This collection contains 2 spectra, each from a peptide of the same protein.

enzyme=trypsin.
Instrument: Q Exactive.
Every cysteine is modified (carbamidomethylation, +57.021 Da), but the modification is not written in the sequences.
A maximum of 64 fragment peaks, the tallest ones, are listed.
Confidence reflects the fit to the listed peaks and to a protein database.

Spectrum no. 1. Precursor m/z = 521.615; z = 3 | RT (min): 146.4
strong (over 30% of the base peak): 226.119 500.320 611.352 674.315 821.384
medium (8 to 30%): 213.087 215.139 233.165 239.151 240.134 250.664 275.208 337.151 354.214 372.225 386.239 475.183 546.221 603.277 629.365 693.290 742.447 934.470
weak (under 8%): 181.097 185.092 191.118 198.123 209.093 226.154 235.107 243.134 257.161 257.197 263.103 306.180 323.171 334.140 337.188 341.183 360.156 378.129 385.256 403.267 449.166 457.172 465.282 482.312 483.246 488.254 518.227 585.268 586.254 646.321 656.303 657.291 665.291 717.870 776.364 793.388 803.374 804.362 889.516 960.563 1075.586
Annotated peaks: 275.208: y2+ +KK; 403.267: y3+ +Q; 500.320: y4+ +P; 250.664: y4++; 629.365: y5+ +E; 742.447: y6+ +I; 889.516: y7+ +F; 960.563: y8+ +A; 1075.586: y9+ +D; 717.870: y12++ +PDF; 226.154: b2+ +KP; 341.183: b3+ +D; 488.254: b4+ +F; 603.277: b5+ +D; 674.315: b6+ +A; 821.384: b7+ +F; 934.470: b8+ +I; 257.197: y2-H2O+; 385.256: y3-H2O+; 386.239: y3-NH3+; 482.312: y4-H2O+; 611.352: y5-H2O+; 306.180: y5-H2O++; 323.171: b3-H2O+; 585.268: b5-H2O+; 586.254: b5-NH3+; 656.303: b6-H2O+; 657.291: b6-NH3+; 803.374: b7-H2O+; 804.362: b7-NH3+; 646.321: a6+; 793.388: a7+; 185.092: internal PD-CO; 198.123: internal PQ-CO; 213.087: internal PD; 215.139: internal IE-CO; 226.119: internal PQ; 235.107: internal DF-CO; 243.134: internal IE; 257.161: internal QK; 263.103: internal DF; 334.140: internal FDA; 354.214: internal PQK; 360.156: internal PDF; 378.129: internal DFD; 449.166: internal DFDA; 475.183: internal PDFD; 546.221: internal PDFDA; 693.290: internal PDFDAF
Hits:
1. KPDFDAFIEPQKK	99%

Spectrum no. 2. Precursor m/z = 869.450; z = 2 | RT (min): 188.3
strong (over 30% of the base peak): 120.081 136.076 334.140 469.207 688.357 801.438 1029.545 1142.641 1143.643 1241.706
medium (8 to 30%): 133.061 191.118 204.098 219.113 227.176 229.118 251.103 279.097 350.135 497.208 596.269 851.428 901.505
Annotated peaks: 688.357: y6+; 801.438: y7+ +L; 1029.545: y9+ +EV; 1142.641: y10+ +I; 1241.706: y11+ +V; 219.113: b2+ +FA; 334.140: b3+ +D; 497.208: b4+ +Y; 596.269: b5+ +V; 191.118: a2+; 469.207: a4+; 229.118: internal EV; 251.103: internal DY-CO; 279.097: internal DY; 350.135: internal ADY; 120.081: imm. F; 136.076: imm. Y; 1143.643: y10+ M+1
Hits:
1. FADYVIEVLPTDLDK	99%

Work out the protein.
Phosphoribulokinase (PRK1, B8BZ40, Thalassiosira pseudonana).

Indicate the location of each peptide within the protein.
KPDFDAFIEPQKK (217-229), FADYVIEVLPTDLDK (230-244).

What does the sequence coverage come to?
28 of 389 residues (7%).